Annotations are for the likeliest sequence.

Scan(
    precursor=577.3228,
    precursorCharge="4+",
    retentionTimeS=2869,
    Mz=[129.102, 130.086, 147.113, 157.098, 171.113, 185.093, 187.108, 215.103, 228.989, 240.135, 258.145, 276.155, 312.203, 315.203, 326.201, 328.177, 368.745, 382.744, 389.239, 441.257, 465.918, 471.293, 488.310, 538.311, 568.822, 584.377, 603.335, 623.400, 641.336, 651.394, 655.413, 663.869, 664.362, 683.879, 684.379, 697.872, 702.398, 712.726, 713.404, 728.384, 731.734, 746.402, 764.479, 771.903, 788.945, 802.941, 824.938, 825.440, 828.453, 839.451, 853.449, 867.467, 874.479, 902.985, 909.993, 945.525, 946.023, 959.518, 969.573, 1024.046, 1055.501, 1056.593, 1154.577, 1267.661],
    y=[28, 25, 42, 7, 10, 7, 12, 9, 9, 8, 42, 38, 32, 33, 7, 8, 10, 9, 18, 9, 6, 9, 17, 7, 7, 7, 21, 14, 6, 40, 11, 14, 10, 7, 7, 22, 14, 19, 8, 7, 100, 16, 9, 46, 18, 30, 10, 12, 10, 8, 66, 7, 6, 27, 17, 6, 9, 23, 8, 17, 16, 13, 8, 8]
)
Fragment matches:
147.113 → y1
276.155 → y2
389.239 → y3
488.310 → y4
603.335 → y5
702.398 → y6
663.869 → y11²⁺
728.384 → y12²⁺
771.903 → y13²⁺
828.453 → y14²⁺
712.726 → y18³⁺
731.734 → y19³⁺
171.113 → b2
441.257 → b4
538.311 → b5
651.394 → b6
326.201 → b6²⁺
764.479 → b7
382.744 → b7²⁺
697.872 → b12²⁺
746.402 → b13²⁺
802.941 → b14²⁺
909.993 → b16²⁺
959.518 → b17²⁺
129.102 → y1-H2O
130.086 → y1-NH3
258.145 → y2-H2O
623.400 → a6
187.108 → internal VD-CO
215.103 → internal VD
Call: LGNRPLLSEEREPLVDVIEK
Assignment confidence: 0.99
Modified residues: none | Formula: C101H172N28O33 | Explained intensity: 61% | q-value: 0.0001 | Observed mass: 2305.262 Da

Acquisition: Experimental condition: organism: Metallosphaera javensis; material: whole cells; treatment: none (host monoculture). Peptides were generated by digestion with trypsin. Measured on Orbitrap Exploris 480 (HCD).